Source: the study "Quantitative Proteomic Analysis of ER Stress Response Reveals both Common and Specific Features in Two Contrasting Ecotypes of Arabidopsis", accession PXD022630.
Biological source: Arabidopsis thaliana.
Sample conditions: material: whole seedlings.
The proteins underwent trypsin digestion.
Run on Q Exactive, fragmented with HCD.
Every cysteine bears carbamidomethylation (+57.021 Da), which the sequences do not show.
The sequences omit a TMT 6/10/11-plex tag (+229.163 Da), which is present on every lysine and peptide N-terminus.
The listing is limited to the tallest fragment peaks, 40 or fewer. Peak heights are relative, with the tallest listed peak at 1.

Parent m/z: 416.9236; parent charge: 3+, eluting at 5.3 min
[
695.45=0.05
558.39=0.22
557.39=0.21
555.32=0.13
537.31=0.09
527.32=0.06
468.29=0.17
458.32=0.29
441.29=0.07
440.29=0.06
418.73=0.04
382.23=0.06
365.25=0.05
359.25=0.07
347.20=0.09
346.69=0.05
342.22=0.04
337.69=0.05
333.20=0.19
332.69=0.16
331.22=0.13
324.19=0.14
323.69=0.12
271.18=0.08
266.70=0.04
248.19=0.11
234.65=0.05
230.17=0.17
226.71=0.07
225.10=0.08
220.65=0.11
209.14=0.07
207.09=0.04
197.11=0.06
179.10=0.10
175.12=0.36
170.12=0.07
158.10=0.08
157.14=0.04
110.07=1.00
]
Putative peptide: THSHVVALR (prob. 99%)
PTMs: only the fixed ones
Formula: C52[13C]4H94N17[15N]O14
Precursor error: +15.1 ppm
Matched intensity: 67%
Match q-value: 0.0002
Observed mass: 1247.749 Da
Order taken from the database: A7-L8
Annotation:
m/z 110.07: imm H
m/z 158.10: y1-NH3+
m/z 175.12: y1+
m/z 197.11: internal-HS-CO
m/z 207.09: internal-HS-H2O
m/z 225.10: internal-HS
m/z 230.17: whole tag
m/z 234.65: b2++
m/z 271.18: y2-NH3+
m/z 331.22: b1+
m/z 337.69: b4-H2O++
m/z 342.22: y3-NH3+
m/z 346.69: b4++
m/z 359.25: y3+
m/z 382.23: y7-H2O++
m/z 440.29: a2+
m/z 441.29: y4-NH3+
m/z 458.32: y4+
m/z 468.29: b2+
m/z 527.32: a3+
m/z 537.31: b3-H2O+
m/z 555.32: b3+
m/z 557.39: y5+